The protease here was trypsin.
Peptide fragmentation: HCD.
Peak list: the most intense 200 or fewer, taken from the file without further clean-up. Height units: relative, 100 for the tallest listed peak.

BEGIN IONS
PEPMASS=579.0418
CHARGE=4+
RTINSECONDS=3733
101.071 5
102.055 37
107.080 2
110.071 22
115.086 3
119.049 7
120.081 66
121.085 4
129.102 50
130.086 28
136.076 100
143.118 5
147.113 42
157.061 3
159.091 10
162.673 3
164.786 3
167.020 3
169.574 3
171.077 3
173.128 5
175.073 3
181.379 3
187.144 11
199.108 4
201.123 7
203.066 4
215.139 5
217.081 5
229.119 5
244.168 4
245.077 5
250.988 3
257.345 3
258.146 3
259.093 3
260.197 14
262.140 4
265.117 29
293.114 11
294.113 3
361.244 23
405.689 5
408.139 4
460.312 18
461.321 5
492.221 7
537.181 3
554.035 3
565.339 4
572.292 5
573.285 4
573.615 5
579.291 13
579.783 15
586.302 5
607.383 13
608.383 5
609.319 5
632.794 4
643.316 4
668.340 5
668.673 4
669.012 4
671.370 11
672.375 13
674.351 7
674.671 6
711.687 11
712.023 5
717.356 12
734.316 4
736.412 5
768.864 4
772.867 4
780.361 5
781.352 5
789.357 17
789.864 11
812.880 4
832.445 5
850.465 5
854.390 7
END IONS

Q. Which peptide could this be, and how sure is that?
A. YEDEINKRTNAENEFVTIK
Estimated confidence: confident

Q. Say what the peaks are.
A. y1 147.113; y2 260.197; y3 361.244; y4 460.312; y5 607.383; y6 736.412; y7 850.465; y14++ 832.445; y17+++ 674.351; y18+++ 717.356; b2 293.114; b3 408.139; b4 537.181; b13++ 789.357; y1-H2O 129.102; y1-NH3 130.086; b13-H2O++ 780.361; a2 265.117; internal VT-CO 173.128; internal TI-CO 187.144; internal VT 201.123; internal TI 215.139; internal ED-CO 217.081; internal ED 245.077; imm(E) 102.055; imm(F) 120.081; imm(Y) 136.076; imm(F) M+1 121.085; y5 M+1 608.383; b13++ M+1 789.864

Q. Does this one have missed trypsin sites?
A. 2 in total, after K7 and R8.

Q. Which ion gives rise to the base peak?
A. The signal at m/z 136.076 corresponds to imm(Y), namely the immonium ion of tyrosine.